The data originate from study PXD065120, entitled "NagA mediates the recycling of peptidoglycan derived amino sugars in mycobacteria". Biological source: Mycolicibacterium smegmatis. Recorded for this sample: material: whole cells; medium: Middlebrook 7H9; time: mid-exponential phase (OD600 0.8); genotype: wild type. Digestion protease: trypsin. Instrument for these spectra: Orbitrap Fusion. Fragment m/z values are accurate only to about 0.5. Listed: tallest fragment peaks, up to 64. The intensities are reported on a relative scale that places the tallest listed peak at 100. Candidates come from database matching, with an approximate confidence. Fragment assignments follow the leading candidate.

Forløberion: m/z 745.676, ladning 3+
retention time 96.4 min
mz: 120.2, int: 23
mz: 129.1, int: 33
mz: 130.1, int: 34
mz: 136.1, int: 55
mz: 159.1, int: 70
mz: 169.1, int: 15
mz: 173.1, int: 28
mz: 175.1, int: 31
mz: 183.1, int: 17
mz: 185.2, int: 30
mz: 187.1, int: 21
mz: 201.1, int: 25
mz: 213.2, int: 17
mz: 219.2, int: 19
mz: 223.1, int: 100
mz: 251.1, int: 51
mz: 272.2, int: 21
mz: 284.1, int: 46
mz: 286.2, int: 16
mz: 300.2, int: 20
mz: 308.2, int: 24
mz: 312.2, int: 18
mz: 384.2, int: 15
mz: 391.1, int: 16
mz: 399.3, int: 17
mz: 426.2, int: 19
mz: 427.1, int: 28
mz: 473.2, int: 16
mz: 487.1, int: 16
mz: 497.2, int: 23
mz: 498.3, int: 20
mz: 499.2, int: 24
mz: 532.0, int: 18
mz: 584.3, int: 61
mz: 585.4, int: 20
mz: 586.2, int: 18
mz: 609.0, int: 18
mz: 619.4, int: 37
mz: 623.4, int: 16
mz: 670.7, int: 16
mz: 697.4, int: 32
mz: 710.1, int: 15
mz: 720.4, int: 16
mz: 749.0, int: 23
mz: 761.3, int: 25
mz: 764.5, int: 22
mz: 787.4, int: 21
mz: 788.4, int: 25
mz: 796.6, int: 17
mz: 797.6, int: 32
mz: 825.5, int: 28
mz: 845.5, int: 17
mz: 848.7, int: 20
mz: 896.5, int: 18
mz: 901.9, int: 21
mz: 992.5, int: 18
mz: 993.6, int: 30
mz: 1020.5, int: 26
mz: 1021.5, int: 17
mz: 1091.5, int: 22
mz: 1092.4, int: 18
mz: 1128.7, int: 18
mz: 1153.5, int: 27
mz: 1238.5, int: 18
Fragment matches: 284.1 [y2 +HK], 399.3 [y3 +D], 619.4 [y5 +GY], 1020.5 [y10], 1091.5 [y11 +A], 1238.5 [y12 +F], 251.1 [b2 +SY], 308.2 [b3 +G], 129.1 [y1-18], 130.1 [y1-17], 223.1 [a2], 120.2 [Imm-F], 136.1 [Imm-Y], 159.1 [Imm-W], 1021.5 [y10 iso1], 1092.4 [y11 iso1]
Candidates:
1. SYGFWLGDAFASGGSIGYDHK	fairly confident, 90%
Modifications: none
Monoisotopic mass: 2234.0069 Da
Matched intensity: 36%
Backbone bonds with an ion: 8 of 20
Protein's organism: Mycolicibacterium smegmatis
Neutral mass: 2234.006 Da
Order taken from the database: S1-Y2, F4-A9, S12-I16, G17-Y18, H20-K21